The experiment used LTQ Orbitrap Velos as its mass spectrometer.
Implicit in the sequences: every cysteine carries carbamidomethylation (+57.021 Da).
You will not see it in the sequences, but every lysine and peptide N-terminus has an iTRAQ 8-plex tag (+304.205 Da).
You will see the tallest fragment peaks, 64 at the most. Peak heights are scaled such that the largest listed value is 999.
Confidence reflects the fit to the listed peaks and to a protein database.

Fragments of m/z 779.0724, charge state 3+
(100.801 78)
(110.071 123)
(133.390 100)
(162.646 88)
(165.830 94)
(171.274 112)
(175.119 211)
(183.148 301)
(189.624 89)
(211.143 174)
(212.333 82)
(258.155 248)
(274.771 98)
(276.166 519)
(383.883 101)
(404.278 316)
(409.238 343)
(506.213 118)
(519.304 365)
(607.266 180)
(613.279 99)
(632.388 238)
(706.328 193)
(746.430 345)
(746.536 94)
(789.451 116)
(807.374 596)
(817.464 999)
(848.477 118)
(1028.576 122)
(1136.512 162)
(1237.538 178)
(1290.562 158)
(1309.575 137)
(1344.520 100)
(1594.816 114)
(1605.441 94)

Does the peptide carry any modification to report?
No, none.

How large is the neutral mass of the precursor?
Applying (m/z − 1.00728) × 3 yields 2334.195 Da.

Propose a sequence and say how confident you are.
{"VDLNAPLATDDVTVTDDTR": 0.90}

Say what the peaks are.
817.464 -> b5 | 807.374 -> y7 | 276.166 -> y2 | 519.304 -> b2 | 746.430 -> b4 | 404.278 -> b1 | 183.148 -> internal-PL-CO | 258.155 -> y2-H2O | 632.388 -> b3 | 175.119 -> y1 | 706.328 -> y6 | 607.266 -> y5 | 1237.538 -> y11 | 211.143 -> internal-PL | 1136.512 -> y10 | 1290.562 -> y12-H2O | 506.213 -> y4 | 613.279 -> internal-PLATDD

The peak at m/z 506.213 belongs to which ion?
The annotation at m/z 506.213 is y4, which stands for the last 4 residues (DDTR), charge 1+.

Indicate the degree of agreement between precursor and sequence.
m/z calculated: 779.0692. Resulting error: +4.1 ppm.

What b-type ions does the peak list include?
b1, b2, b3, b4 and b5.